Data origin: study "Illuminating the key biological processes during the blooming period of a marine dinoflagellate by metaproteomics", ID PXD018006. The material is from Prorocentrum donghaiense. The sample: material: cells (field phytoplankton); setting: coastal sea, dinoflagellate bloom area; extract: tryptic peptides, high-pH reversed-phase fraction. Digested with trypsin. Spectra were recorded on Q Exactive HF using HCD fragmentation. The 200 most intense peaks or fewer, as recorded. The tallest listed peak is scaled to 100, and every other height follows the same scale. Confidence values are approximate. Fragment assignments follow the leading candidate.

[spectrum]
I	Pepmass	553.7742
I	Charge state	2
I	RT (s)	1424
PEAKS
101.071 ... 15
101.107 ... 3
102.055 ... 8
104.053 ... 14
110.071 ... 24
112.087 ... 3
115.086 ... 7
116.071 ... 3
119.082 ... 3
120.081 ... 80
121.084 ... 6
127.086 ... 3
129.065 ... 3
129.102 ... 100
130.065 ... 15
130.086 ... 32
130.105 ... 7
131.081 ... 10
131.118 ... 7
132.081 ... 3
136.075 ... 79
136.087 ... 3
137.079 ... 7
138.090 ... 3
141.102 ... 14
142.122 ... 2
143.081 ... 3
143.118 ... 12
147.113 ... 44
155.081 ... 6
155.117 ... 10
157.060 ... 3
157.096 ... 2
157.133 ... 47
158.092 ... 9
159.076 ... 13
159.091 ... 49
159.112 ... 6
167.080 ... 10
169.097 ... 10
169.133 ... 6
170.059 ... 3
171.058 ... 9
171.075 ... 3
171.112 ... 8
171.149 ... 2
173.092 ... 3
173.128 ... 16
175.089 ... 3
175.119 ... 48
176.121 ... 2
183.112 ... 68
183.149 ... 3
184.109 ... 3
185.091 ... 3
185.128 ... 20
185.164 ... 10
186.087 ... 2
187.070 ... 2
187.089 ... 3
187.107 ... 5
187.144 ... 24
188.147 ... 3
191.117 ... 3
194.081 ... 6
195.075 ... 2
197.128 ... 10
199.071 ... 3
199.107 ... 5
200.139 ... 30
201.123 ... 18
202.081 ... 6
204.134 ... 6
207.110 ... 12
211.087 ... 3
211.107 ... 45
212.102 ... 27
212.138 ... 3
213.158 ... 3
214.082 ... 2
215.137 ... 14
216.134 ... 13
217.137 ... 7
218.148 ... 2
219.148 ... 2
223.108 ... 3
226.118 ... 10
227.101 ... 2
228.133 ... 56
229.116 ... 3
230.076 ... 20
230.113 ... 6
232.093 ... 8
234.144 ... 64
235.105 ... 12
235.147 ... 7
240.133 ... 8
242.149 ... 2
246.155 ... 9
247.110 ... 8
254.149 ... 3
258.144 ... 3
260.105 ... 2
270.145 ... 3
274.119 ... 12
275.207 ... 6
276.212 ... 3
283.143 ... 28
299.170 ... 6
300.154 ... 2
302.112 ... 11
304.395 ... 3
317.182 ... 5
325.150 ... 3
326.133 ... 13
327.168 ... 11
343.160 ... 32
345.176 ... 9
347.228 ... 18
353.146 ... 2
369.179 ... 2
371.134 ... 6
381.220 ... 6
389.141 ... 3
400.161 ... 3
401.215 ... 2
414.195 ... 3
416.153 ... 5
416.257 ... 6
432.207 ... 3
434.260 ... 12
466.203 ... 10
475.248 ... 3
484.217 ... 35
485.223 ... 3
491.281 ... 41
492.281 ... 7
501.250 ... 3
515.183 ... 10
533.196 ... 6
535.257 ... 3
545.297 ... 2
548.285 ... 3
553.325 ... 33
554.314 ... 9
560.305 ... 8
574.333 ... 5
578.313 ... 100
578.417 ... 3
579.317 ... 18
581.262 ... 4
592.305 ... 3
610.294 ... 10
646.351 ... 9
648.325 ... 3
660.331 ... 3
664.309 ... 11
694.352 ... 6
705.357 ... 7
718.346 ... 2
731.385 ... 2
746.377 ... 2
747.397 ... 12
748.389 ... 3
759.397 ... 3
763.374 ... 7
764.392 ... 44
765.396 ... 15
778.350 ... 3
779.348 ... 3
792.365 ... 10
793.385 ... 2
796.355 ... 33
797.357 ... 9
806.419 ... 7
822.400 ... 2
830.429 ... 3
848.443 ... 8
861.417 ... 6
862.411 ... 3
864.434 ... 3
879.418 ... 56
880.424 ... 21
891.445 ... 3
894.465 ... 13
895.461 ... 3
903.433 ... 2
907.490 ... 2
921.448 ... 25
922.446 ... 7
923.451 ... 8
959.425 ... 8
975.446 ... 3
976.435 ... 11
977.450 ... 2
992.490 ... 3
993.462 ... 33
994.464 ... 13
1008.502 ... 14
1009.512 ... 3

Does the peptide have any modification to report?
No modification to report.

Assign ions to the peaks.
ion	m/z
y1 +K	147.11
y2 +S	234.14
y3 +I	347.23
y4 +S	434.26
y5 +G	491.28
y6 +S	578.31
y7 +W	764.39
y8 +D	879.42
y9 +N	993.46
b2 +LN	228.13
b3 +D	343.16
y1-H2O	129.10
y1-NH3	130.09
y2-H2O	216.13
y6-H2O	560.31
y7-H2O	746.38
y9-H2O	975.45
y9-NH3	976.44
b2-NH3	211.11
b3-H2O	325.15
b3-NH3	326.13
a2	200.14
SGS-H2O internal	214.08
SGS internal	232.09
GSI-H2O internal	240.13
GSI internal	258.14
SGSI internal	345.18
NDW internal	416.15
Imm-K	101.11
Imm-W	159.09
y1-H2O M+1	130.11
y2 M+1	235.15
y5 M+1	492.28
y6 M+1	579.32
y7 M+1	765.40
y8 M+1	880.42
y9 M+1	994.46

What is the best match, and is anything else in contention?
* LNDWSGSISK, probability 0.90

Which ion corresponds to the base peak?
m/z 578.313 is assigned as y6, that is, the last 6 residues (SGSISK), charge 1+.

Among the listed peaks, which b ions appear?
b2 and b3.

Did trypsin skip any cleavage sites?
No missed cleavages.